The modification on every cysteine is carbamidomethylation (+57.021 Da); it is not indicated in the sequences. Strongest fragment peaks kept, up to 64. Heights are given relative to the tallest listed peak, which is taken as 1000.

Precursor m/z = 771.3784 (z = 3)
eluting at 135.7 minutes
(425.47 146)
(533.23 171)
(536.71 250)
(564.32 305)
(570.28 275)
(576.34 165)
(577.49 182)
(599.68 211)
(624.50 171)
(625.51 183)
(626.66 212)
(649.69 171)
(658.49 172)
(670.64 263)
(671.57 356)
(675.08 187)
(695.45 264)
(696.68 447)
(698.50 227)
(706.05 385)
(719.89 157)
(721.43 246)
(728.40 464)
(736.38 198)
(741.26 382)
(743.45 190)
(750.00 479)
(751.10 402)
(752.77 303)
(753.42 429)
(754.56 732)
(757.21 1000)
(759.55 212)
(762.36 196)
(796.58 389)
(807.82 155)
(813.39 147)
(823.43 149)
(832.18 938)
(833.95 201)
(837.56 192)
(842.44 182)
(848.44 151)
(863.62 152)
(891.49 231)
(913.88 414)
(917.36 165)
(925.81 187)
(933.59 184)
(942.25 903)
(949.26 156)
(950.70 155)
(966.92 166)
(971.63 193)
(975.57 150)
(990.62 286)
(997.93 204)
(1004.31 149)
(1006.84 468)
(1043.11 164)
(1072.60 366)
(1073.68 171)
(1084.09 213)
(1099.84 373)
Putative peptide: (carb)-AADEGYASYRLPIDTIAEWK
Estimated probability: 75%
Fragment ions:
- 533.23: y4
- 975.57: y8
- 1072.60: y9
- 752.77: y12++
- 796.58: y13++
- 832.18: y14++
- 913.88: y15++
- 942.25: y16++
- 1006.84: y17++
- 1099.84: y19++
- 721.43: b7
- 564.32: b10++
- 833.95: b15++
- 990.62: b18++
- 671.57: y11++ or y17+++
- 1073.68: y9 13C

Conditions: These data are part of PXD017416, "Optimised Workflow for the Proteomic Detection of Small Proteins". Species sampled: Bacillus subtilis subsp. subtilis str. 168. Recorded for this sample: strain: 168 trp+; material: cells; extract: Lys-C digest; method: LTQ Orbitrap Elite, CID. Fragmentation = CID. Fragment m/z values are accurate only to about 0.5.